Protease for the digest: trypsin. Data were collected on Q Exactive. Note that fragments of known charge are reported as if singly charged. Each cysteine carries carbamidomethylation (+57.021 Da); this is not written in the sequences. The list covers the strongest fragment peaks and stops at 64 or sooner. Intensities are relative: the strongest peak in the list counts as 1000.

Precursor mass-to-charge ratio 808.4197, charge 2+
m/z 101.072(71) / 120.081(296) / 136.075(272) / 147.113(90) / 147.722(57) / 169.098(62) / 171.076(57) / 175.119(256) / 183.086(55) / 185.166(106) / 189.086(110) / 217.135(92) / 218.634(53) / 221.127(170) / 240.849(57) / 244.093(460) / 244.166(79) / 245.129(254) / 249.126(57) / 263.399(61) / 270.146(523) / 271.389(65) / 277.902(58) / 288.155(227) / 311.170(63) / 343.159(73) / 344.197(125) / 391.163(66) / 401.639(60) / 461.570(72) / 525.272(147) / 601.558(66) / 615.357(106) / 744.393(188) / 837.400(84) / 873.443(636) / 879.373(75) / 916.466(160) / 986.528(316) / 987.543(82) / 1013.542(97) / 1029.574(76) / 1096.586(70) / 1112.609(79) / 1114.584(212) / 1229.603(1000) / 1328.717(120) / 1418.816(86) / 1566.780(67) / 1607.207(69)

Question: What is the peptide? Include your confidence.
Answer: TSVVDQLEEALQQR [0.99]

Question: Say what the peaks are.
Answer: imm. Q 101.07, b2-18 171.08, y1 175.12, b2 189.09, internal DQ 244.09, b3-18 270.15, b3 288.16, internal VDQ 343.16, y5 615.36, y6 744.39, y7 873.44, y8 986.53, y9-18 1096.59, y9 1114.58, y10 1229.60

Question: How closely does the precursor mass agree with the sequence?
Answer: m/z calculated: 808.4179. Resulting error: +2.2 ppm.

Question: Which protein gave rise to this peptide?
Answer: Intraflagellar transport protein 56 homolog (PIFTC3, Q57ZL2), residues 24 to 37.

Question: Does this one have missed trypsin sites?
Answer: It has none.